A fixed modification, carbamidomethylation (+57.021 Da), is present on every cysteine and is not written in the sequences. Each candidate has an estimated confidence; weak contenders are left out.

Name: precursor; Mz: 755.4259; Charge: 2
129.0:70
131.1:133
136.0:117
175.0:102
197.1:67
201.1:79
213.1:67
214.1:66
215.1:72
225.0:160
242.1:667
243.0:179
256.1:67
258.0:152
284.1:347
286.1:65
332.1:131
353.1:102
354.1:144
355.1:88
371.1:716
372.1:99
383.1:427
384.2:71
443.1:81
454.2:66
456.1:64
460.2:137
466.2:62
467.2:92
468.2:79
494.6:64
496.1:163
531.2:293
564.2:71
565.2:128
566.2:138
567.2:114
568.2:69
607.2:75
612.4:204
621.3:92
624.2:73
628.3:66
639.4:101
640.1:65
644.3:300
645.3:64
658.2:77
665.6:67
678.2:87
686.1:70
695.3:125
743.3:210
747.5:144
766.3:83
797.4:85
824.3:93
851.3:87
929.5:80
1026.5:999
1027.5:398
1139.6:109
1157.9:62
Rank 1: LQEIPWVIAQAGGK
Conf.: 99%
Monoisotopic mass: 1508.8351 Da
Error: +1.4 ppm
Matched intensity: 52%
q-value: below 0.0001
Protein: MobA-like NTP transferase domain-containing protein (Tery_3106, Q10ZT5)
Protein positions: 3-16
Neutral mass: 1508.837 Da
Peak labels: 1026.5: y10 | 371.1: b3 | 242.1: b2 | 1027.5: y10 13C | 644.3: y7 | 531.2: y6 | 743.3: y8 | 225.0: b2-NH3 | 354.1: b3-NH3 | 460.2: y5 | 332.1: y4 | 1139.6: y11 | 353.1: b3-H2O | 372.1: b3 13C | 467.2: b4-NH3 | 443.1: y5-NH3 | 929.5: y9 | 564.2: b5-NH3 | 129.0: y1-H2O | 645.3: y7 13C | 456.1: a4 | 466.2: b4-H2O

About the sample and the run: The origin of the sample is Trichodesmium erythraeum IMS101. Proteolysis was carried out with trypsin. These spectra were measured on Orbitrap Fusion. Fragments were measured at unit resolution, so match them within 0.5 m/z.